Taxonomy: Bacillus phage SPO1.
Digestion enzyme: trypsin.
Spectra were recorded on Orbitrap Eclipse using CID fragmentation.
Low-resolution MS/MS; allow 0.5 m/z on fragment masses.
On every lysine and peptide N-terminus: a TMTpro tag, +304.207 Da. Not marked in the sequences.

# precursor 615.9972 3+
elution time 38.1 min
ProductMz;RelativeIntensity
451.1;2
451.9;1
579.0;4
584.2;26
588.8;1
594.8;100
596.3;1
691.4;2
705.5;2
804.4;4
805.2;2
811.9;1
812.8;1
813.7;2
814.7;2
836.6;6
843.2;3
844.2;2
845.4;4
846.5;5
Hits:
1) TRPIESPAPGVM[Oxidation]DR	0.90
Molecular formula: C72[13C]7H133N21[15N]2O25S; Calculated mass: 1844.9739 Da; Precursor error: -2.2 ppm; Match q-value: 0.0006; Residues the ladder does not order: T1-A8, P9-D13
What each peak is:
b8^2: 579.0
b13^2: 836.6